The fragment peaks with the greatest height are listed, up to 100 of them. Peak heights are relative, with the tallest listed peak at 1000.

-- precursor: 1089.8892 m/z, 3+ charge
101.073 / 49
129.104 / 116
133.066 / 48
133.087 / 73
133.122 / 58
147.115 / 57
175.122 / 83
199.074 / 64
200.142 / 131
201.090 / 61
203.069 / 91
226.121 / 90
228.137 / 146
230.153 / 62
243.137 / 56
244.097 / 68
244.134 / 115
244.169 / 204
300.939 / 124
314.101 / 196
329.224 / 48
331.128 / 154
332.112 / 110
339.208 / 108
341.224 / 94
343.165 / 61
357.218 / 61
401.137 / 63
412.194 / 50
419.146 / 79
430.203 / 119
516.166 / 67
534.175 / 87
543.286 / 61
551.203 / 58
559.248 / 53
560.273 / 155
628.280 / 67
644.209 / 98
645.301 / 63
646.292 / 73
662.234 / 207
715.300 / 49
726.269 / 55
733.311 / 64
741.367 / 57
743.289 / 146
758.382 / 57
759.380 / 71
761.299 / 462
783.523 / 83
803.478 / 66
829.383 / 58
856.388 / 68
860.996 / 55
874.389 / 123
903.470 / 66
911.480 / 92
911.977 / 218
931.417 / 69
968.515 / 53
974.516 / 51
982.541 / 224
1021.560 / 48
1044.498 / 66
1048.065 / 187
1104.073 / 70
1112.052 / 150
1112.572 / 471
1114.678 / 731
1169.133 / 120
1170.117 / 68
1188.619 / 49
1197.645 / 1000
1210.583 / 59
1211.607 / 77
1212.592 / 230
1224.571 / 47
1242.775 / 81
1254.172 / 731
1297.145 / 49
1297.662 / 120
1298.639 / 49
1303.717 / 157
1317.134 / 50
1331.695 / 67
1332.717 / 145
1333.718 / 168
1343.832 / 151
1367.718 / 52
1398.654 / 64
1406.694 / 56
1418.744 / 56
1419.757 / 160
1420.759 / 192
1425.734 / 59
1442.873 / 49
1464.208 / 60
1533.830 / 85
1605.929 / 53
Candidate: DSESDQVIGLEMGADDYVTKPFSPLTLIAR - secure
Modifications: none | Molecular formula: C143H227N35O50S | Precursor mass error: +13.5 ppm | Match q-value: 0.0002 | Precursor neutral mass: 3266.646 Da | Residues the ladder does not order: D1-S2, G13-D15, P21-S23, P24-T26, L27-A29
Assignments: 1197.645 y22(2+), 1114.678 y10, 1254.172 y23(2+), 1112.572 y20(2+), 761.299 b7, 982.541 y18(2+), 662.234 b6, 314.101 b3-H2O, 1048.065 y19(2+), 1303.717 y24(2+), 331.128 internal-SDQ, 1343.832 y12, 228.137 internal-QV, 743.289 b7-H2O, 200.142 internal-QV-CO, 874.389 b8, 1169.133 y21(2+), 332.112 b3, 341.224 internal-QVI, 203.069 b2, 534.175 b5, 175.122 y1, 783.523 y7, 1242.775 y11, 419.146 b4, 1104.073 y20-NH3(2+), 931.417 b9, 244.097 internal-DQ, 856.388 b8-H2O, 516.166 b5-H2O, 1044.498 b10, 803.478 y14(2+), 1398.654 b26(2+), 733.311 a7, 401.137 b4-H2O, 230.153 internal-TK, 343.165 internal-DQV, 243.137 internal-LE, 860.996 y15(2+), 1605.929 y14, 1188.619 y22-H2O(2+), 1442.873 y13, 101.073 imm. Q, 329.224 internal-VTK

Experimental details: Sample details: material: bacterial cells; medium: meat simulation medium; time: exponential growth phase. The proteins were cleaved with trypsin. The instrument in this experiment was Q Exactive HF-X; ions were fragmented by HCD.